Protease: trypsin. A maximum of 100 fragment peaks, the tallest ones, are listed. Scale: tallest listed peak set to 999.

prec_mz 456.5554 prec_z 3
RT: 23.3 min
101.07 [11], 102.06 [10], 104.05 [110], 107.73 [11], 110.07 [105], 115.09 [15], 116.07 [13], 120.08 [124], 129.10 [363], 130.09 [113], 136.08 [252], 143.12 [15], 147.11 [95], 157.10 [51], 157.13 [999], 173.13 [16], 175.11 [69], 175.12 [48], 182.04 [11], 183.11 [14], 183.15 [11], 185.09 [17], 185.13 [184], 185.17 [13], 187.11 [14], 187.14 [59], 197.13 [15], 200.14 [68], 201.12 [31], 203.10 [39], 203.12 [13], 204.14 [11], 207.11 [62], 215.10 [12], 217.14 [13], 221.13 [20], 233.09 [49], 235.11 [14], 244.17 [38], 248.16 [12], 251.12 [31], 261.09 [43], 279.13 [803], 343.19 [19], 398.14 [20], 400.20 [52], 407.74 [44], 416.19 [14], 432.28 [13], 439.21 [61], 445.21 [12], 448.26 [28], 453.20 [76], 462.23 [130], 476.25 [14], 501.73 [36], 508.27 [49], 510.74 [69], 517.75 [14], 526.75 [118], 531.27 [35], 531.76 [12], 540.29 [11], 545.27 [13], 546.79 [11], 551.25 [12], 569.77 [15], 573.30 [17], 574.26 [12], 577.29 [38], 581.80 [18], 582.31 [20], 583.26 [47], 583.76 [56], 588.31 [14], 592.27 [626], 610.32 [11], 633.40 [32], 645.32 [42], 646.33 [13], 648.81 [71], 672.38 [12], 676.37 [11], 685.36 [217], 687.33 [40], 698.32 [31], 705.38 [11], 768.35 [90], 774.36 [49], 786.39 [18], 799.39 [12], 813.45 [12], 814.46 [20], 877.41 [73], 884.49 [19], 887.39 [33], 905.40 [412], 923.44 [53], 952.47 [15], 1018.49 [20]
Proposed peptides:
* AIMEHVRDHPY - 0.99
Modified residues: none; Calculated monoisotopic mass: 1366.6452 Da; Share of listed intensity explained: 54%; Stretches of unproven order: R7-D8, P10-Y11
Matched peaks: 279.13 y2+ +PY; 416.19 y3+ +H; 687.33 y5+ +RD; 786.39 y6+ +V; 923.44 y7+ +H; 462.23 y7++; 526.75 y8++ +E; 592.27 y9++ +M; 648.81 y10++ +I; 185.13 b2+ +AI; 445.21 b4+ +ME; 952.47 b8+; 545.27 b9++ +H; 517.75 y8-H2O++; 583.26 y9-H2O++; 583.76 y9-NH3++; 157.13 a2+; 233.09 internal ME-CO; 261.09 internal ME; 102.06 imm(E); 104.05 imm(M); 110.07 imm(H); 136.08 imm(Y)